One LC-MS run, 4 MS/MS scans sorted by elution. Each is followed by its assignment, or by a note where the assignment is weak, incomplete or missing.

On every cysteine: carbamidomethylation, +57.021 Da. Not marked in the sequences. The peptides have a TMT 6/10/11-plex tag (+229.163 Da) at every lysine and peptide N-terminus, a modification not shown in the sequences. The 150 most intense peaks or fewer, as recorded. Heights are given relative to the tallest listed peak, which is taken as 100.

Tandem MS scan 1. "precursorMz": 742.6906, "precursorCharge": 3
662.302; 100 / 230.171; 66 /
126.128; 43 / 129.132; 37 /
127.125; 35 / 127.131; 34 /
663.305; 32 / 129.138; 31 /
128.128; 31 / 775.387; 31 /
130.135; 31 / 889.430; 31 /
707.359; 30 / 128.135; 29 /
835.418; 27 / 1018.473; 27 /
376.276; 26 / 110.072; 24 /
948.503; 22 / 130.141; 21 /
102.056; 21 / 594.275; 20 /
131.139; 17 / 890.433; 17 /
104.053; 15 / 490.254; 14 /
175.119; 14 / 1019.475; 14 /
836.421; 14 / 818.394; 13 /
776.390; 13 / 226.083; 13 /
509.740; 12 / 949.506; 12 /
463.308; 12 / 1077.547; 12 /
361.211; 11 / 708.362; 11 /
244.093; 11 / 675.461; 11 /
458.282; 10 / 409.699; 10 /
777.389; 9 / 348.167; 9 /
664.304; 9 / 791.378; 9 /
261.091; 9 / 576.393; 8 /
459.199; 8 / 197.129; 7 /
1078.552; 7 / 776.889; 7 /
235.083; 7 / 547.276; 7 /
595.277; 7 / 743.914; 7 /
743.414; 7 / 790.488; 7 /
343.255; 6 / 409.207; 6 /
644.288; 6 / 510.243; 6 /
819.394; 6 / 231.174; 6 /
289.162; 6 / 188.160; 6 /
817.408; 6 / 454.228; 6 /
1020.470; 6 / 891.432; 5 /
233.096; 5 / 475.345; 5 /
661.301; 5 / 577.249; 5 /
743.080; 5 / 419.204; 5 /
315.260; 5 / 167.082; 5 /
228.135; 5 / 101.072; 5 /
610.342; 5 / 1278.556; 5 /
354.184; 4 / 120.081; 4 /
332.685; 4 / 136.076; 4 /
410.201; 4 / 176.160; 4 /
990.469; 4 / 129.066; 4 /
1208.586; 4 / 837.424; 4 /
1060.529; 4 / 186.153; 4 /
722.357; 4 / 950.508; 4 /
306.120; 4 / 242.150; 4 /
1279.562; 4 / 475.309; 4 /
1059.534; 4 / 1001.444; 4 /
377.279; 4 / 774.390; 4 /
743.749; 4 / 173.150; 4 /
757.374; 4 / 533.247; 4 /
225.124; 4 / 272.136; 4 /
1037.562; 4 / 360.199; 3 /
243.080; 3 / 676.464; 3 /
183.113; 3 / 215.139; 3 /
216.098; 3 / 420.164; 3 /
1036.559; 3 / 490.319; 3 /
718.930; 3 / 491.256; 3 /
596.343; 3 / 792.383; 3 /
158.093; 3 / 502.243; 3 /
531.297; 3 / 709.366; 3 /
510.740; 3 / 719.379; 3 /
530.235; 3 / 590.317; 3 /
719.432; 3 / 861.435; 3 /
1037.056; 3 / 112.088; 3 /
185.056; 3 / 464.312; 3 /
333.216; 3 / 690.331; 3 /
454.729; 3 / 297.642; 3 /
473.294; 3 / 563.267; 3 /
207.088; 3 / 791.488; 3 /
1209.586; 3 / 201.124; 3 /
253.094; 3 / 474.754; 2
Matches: {"MEGDLNEMEIQLN(-nh3)HANR": 0.70}
Identified fragments:
| m/z | ion |
|---|---|
| 662.30 | b4 |
| 230.17 | whole tag |
| 126.13 | reporter |
| 129.13 | reporter |
| 127.13 | reporter |
| 127.13 | reporter |
| 663.31 | b4+i |
| 129.14 | reporter |
| 128.13 | reporter |
| 775.39 | b5 |
| 130.14 | reporter |
| 889.43 | b6 |
| 707.36 | y6 |
| 128.14 | reporter |
| 835.42 | y7 |
| 1018.47 | b7 |
| 110.07 | imm(H) |
| 948.50 | y8 |
| 130.14 | reporter |
| 102.06 | imm(E) |
| 594.28 | y5 |
| 131.14 | reporter |
| 890.43 | b6+i |
| 104.05 | imm(M) |
| 490.25 | b2 |
| 175.12 | y1 |
| 1019.48 | b7+i |
| 836.42 | y7+i |
| 818.39 | y7-NH3 |
| 776.39 | b5+i |
| 226.08 | internal-NE-H2O |
| 949.51 | y8+i |
| 1077.55 | y9 |
| 361.21 | b1 |
| 708.36 | y6+i |
| 244.09 | internal-NE |
| 409.70 | y7-NH3^2 |
| 777.39 | b5+2i |
| 348.17 | internal-LN(-nh3)H |
| 664.30 | b4+2i |
| 261.09 | internal-EM |
| 1078.55 | y9+i |
| 235.08 | internal-N(-nh3)H |
| 547.28 | b3 |
| 595.28 | y5+i |
| 644.29 | b4-H2O |
| 819.39 | y7-NH3+i |
| 231.17 | whole tag+i |
| 289.16 | y2 |
| 891.43 | b6+2i |
| 233.10 | internal-EM-CO |
| 577.25 | y5-NH3 |
| 419.20 | internal-LN(-nh3)HA |
| 228.14 | internal-LN |
| 101.07 | imm(Q) |
| 1278.56 | b9 |
| 354.18 | y6^2 |
| 410.20 | y7-NH3^2+i |
| 1208.59 | y10 |
| 837.42 | y7+2i |
| 1060.53 | y9-H2O+i |
| 950.51 | y8+2i |
| 306.12 | internal-N(-nh3)HA |
| 242.15 | internal-IQ |
| 1279.56 | b9+i |
| 1059.53 | y9-H2O |
| 1001.44 | b7-NH3 |
| 757.37 | b5-H2O |
| 272.14 | y2-NH3 |
| 360.20 | y3 |
| 243.08 | internal-EM-H2O |
| 216.10 | internal-NE-CO |
| 420.16 | internal-N(-nh3)HAN |
| 491.26 | b2+i |
| 158.09 | y1-NH3 |
| 709.37 | y6+2i |
| 861.44 | a6 |
| 112.09 | imm(R-NH3) |
| 333.22 | a1 |
| 690.33 | y6-NH3 |
| 297.64 | y5^2 |
| 207.09 | internal-N(-nh3)H-CO |
| 1209.59 | y10+i |
| 474.75 | y8^2 |

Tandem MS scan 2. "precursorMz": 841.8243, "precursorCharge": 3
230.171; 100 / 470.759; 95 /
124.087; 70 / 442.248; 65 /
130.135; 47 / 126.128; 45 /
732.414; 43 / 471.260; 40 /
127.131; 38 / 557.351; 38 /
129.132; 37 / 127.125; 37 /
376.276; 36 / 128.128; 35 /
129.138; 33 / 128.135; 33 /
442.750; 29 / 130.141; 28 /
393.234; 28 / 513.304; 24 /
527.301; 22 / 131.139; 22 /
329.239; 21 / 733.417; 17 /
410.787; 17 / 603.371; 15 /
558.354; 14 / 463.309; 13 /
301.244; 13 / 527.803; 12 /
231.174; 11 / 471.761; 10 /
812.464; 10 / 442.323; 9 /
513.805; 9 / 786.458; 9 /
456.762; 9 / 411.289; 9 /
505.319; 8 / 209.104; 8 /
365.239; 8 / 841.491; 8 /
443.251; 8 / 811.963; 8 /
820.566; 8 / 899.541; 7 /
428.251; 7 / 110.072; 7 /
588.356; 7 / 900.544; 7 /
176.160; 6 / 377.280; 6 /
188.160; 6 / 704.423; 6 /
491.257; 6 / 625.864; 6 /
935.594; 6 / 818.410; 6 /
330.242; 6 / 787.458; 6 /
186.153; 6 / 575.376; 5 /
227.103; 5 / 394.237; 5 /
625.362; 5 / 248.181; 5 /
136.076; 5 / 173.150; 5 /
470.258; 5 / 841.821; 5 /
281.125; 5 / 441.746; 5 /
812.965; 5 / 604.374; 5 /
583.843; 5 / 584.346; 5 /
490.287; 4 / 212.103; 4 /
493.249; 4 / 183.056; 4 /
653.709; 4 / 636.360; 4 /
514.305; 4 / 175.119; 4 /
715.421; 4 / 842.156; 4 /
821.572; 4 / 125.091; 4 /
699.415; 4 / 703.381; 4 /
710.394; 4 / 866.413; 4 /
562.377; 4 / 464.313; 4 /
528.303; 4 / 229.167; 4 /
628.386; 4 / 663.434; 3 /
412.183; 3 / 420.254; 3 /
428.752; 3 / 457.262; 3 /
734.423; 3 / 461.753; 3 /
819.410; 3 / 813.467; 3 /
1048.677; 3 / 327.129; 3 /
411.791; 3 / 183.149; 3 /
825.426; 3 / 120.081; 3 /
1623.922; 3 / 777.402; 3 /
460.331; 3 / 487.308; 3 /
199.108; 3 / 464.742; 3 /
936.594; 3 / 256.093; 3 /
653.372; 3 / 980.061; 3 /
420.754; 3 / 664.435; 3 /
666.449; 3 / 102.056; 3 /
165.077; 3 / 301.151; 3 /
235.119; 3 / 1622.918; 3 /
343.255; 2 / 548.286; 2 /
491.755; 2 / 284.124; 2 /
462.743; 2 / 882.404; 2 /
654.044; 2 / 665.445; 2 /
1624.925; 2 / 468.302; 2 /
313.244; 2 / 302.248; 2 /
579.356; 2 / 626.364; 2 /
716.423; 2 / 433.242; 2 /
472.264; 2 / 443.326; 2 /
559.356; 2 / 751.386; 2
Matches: {"VLN(deam)ASAIPEGQYIDSKK with an M+2 precursor": 0.60}
Identified fragments:
| m/z | ion |
|---|---|
| 230.17 | whole tag |
| 130.14 | reporter |
| 126.13 | reporter |
| 127.13 | reporter |
| 557.35 | b3 |
| 129.13 | reporter |
| 127.13 | reporter |
| 376.28 | y1 |
| 128.13 | reporter |
| 129.14 | reporter |
| 128.14 | reporter |
| 130.14 | reporter |
| 131.14 | reporter |
| 329.24 | b1 |
| 410.79 | y3^2 |
| 558.35 | b3+i |
| 301.24 | a1 |
| 231.17 | whole tag+i |
| 812.46 | y10^2+i |
| 442.32 | b2 |
| 786.46 | b6 |
| 411.29 | y3^2+i |
| 811.96 | y10^2 |
| 820.57 | y3 |
| 899.54 | b7 |
| 900.54 | b7+i |
| 377.28 | y1+i |
| 935.59 | y4 |
| 330.24 | b1+i |
| 787.46 | b6+i |
| 136.08 | imm(Y) |
| 812.97 | y10^2+2i |
| 715.42 | b5 |
| 821.57 | y3+i |
| 628.39 | b4 |
| 412.18 | internal-PEGQ |
| 813.47 | y10^2+3i |
| 1048.68 | y5 |
| 411.79 | y3^2+2i |
| 1623.92 | y10+i |
| 936.59 | y4+i |
| 102.06 | imm(E) |
| 1622.92 | y10 |
| 284.12 | internal-PEG |
| 1624.93 | y10+2i |
| 468.30 | y4^2 |
| 302.25 | a1+i |
| 716.42 | b5+i |
| 443.33 | b2+i |
| 559.36 | b3+2i |

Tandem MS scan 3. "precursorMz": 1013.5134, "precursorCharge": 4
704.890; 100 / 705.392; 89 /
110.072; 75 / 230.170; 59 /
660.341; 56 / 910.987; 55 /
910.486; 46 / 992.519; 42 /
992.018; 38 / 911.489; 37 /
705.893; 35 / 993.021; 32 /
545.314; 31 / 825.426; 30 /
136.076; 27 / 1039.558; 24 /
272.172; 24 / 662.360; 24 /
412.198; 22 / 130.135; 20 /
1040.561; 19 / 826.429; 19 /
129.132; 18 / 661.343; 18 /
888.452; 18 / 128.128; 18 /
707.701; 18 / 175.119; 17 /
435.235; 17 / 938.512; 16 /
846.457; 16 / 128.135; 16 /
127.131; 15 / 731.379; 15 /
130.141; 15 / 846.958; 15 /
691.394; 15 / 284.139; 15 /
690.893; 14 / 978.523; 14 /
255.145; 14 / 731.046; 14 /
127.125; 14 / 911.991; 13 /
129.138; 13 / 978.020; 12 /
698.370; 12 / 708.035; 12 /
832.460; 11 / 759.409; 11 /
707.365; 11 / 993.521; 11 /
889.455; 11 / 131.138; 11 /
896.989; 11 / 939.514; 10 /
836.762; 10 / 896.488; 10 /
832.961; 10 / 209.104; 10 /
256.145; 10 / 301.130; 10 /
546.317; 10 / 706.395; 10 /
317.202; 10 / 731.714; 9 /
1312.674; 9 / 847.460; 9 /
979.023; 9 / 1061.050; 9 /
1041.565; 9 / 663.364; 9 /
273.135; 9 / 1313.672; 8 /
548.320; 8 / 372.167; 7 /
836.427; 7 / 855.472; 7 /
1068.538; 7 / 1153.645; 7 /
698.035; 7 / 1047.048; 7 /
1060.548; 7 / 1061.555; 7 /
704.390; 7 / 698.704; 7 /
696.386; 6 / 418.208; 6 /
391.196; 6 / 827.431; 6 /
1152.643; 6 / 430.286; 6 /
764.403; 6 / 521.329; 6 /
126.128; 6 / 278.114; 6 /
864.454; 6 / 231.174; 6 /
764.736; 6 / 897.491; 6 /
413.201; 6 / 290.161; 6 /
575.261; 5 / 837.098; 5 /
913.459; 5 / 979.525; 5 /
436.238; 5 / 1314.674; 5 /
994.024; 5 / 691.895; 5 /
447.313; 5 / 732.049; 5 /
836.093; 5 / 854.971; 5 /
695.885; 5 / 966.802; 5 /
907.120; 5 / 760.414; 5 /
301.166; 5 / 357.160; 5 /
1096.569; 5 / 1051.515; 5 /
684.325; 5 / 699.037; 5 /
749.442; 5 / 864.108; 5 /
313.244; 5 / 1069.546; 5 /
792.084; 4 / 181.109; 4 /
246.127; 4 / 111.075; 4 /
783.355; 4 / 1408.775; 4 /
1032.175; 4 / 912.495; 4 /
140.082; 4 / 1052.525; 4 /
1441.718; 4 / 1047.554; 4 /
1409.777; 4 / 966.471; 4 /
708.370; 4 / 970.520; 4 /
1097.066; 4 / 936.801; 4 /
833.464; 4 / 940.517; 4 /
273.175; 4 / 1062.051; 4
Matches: {"SLDDVEYKPWQYHAVTDTECLTLYNIYPR with an M+3 precursor": 0.99}
PTMs: only the fixed ones; Chemical formula: C179[13C]8H277N41[15N]2O55S; Matched intensity: 84%; Bond coverage: 25 of 28; Protein's organism: Mus musculus; Residues the ladder does not order: P9-W10, V15-D17
Identified fragments:
| m/z | ion |
|---|---|
| 704.89 | b8^2 |
| 705.39 | b8^2+i |
| 110.07 | imm(H) |
| 230.17 | whole tag |
| 660.34 | b4 |
| 910.99 | b11^2+i |
| 910.49 | b11^2 |
| 992.52 | b12^2+i |
| 992.02 | b12^2 |
| 911.49 | b11^2+2i |
| 705.89 | b8^2+2i |
| 993.02 | b12^2+2i |
| 545.31 | b3 |
| 825.43 | y6 |
| 136.08 | imm(Y) |
| 1039.56 | y8 |
| 272.17 | y2 |
| 662.36 | y5 |
| 412.20 | internal-PWQ |
| 130.14 | reporter |
| 1040.56 | y8+i |
| 826.43 | y6+i |
| 129.13 | reporter |
| 661.34 | b4+i |
| 888.45 | b6 |
| 128.13 | reporter |
| 707.70 | b13^3+i |
| 175.12 | y1 |
| 435.24 | y3 |
| 938.51 | y7 |
| 846.46 | b10^2 |
| 128.14 | reporter |
| 127.13 | reporter |
| 731.38 | b14^3+i |
| 130.14 | reporter |
| 846.96 | b10^2+i |
| 284.14 | internal-PW |
| 255.15 | y2-NH3 |
| 731.05 | b14^3 |
| 127.13 | reporter |
| 911.99 | b11^2+3i |
| 129.14 | reporter |
| 708.04 | b13^3+2i |
| 759.41 | b5 |
| 707.37 | b13^3 |
| 993.52 | b12^2+3i |
| 889.46 | b6+i |
| 131.14 | reporter |
| 939.51 | y7+i |
| 836.76 | b17^3+2i |
| 209.10 | internal-HA |
| 256.15 | internal-PW-CO |
| 301.13 | internal-YH |
| 546.32 | b3+i |
| 706.40 | b8^2+3i |
| 317.20 | b1 |
| 731.71 | b14^3+2i |
| 1312.67 | y10 |
| 847.46 | b10^2+2i |
| 1061.05 | b13^2+i |
| 1041.57 | y8+2i |
| 663.36 | y5+i |
| 273.14 | internal-YH-CO |
| 1313.67 | y10+i |
| 548.32 | y4 |
| 372.17 | internal-YHA |
| 836.43 | b17^3+i |
| 1153.65 | y9+i |
| 1060.55 | b13^2 |
| 1061.56 | b13^2+2i |
| 696.39 | b8-H2O^2+i |
| 418.21 | y3-NH3 |
| 391.20 | internal-LYN |
| 827.43 | y6+2i |
| 1152.64 | y9 |
| 430.29 | b2 |
| 521.33 | internal-YK |
| 126.13 | reporter |
| 278.11 | internal-YN |
| 231.17 | whole tag+i |
| 413.20 | internal-PWQ+i |
| 575.26 | internal-PWQY |
| 837.10 | b17^3+3i |
| 436.24 | y3+i |
| 1314.67 | y10+2i |
| 732.05 | b14^3+3i |
| 836.09 | b17^3 |
| 695.89 | b8-H2O^2 |
| 760.41 | b5+i |
| 1051.52 | b7 |
| 749.44 | internal-VEYK |
| 181.11 | internal-HA-CO |
| 111.08 | imm(H)+i |
| 783.36 | internal-PWQYHA |
| 1408.78 | b8 |
| 1052.53 | b7+i |
| 1441.72 | y11 |
| 1409.78 | b8+i |
| 708.37 | b13^3+3i |
| 940.52 | y7+2i |
| 273.18 | y2+i |
| 1062.05 | b13^2+3i |

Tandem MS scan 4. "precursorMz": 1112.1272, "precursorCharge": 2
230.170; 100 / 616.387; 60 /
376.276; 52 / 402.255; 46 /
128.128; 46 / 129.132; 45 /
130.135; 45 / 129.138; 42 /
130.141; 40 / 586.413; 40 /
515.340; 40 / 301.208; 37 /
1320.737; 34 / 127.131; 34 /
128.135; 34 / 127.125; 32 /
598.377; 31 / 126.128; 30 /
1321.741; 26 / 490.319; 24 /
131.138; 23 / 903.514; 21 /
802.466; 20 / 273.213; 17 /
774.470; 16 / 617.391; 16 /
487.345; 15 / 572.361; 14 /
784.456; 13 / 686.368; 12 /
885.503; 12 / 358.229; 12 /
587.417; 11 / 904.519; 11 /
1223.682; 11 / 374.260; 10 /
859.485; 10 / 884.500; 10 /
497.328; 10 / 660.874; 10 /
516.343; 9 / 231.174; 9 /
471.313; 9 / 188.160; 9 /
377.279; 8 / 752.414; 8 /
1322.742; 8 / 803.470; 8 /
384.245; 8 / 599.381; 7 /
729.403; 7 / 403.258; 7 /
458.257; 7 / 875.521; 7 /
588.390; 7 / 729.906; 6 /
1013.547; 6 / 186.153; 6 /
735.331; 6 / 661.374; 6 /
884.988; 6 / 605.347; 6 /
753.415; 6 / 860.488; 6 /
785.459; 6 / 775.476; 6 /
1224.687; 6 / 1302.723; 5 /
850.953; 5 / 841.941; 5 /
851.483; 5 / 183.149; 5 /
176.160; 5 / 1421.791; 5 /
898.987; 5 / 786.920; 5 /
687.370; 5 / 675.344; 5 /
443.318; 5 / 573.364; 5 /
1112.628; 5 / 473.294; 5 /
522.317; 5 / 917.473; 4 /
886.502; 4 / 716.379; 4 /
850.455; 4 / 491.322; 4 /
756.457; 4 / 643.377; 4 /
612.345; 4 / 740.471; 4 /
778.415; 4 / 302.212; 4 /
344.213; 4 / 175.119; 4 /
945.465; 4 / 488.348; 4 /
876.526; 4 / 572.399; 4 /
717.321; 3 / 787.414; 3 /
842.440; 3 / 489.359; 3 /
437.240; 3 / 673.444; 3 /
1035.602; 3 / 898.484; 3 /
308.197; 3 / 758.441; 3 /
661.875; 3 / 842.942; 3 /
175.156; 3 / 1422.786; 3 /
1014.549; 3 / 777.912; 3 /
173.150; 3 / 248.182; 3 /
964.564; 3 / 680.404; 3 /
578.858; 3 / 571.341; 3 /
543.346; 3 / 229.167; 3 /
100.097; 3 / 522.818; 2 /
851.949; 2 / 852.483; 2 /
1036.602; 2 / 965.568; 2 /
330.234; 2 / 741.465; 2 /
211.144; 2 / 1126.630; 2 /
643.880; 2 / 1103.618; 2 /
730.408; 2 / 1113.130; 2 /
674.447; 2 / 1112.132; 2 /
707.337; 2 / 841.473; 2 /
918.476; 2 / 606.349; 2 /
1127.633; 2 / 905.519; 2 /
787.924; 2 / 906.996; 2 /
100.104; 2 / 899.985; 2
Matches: {"ATLTWTPPLED(-h2o)GGSPIK": 0.85}
PTMs: dehydration on D11; Chemical formula: C97[13C]8H165N21[15N]2O29; Matched intensity: 78%; Bond coverage: 14 of 16; Protein's organism: Mus musculus; Residues the ladder does not order: D11-G13
Identified fragments:
| m/z | ion |
|---|---|
| 230.17 | whole tag |
| 616.39 | b4 |
| 376.28 | y1 |
| 402.26 | b2 |
| 128.13 | reporter |
| 129.13 | reporter |
| 130.14 | reporter |
| 129.14 | reporter |
| 130.14 | reporter |
| 586.41 | y3 |
| 515.34 | b3 |
| 301.21 | b1 |
| 1320.74 | y11 |
| 127.13 | reporter |
| 128.14 | reporter |
| 127.13 | reporter |
| 598.38 | b4-H2O |
| 126.13 | reporter |
| 1321.74 | y11+i |
| 131.14 | reporter |
| 903.51 | b6 |
| 802.47 | b5 |
| 273.21 | a1 |
| 774.47 | a5 |
| 617.39 | b4+i |
| 487.35 | a3 |
| 784.46 | b5-H2O |
| 885.50 | b6-H2O |
| 587.42 | y3+i |
| 904.52 | b6+i |
| 1223.68 | y10 |
| 374.26 | a2 |
| 884.50 | y7 |
| 497.33 | b3-H2O |
| 660.87 | y11^2 |
| 516.34 | b3+i |
| 231.17 | whole tag+i |
| 377.28 | y1+i |
| 1322.74 | y11+2i |
| 803.47 | b5+i |
| 384.25 | b2-H2O |
| 599.38 | b4-H2O+i |
| 403.26 | b2+i |
| 875.52 | a6 |
| 588.39 | a4 |
| 1013.55 | y8 |
| 661.37 | y11^2+i |
| 785.46 | b5-H2O+i |
| 775.48 | a5+i |
| 1224.69 | y10+i |
| 1302.72 | y11-H2O |
| 183.15 | internal-PL-CO |
| 1421.79 | y12 |
| 1112.63 | prec^2+i |
| 886.50 | b6-H2O+i |
| 612.35 | y10^2 |
| 302.21 | b1+i |
| 488.35 | a3+i |
| 876.53 | a6+i |
| 489.36 | y2 |
| 437.24 | internal-PPLE |
| 673.44 | y4 |
| 308.20 | internal-PPL |
| 661.88 | y11^2+2i |
| 1422.79 | y12+i |
| 1014.55 | y8+i |
| 211.14 | internal-PL |
| 1126.63 | y9 |
| 1103.62 | prec-NH3^2 |
| 1113.13 | prec^2+2i |
| 674.45 | y4+i |
| 1112.13 | prec^2 |
| 1127.63 | y9+i |
| 905.52 | b6+2i |

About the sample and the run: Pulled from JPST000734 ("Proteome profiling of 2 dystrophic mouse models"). The material is from Mus musculus. Experimental condition: strain: C57BL/6 background; material: tibialis anterior muscle; health: mixed: healthy and Duchenne muscular dystrophy models; time: 16 weeks of age; multiplexed genotypes: wild type, mdx, mdx52 (3 mice each); fraction: IEF fraction 43. Digestion enzyme: trypsin. These are HCD spectra acquired on Q Exactive.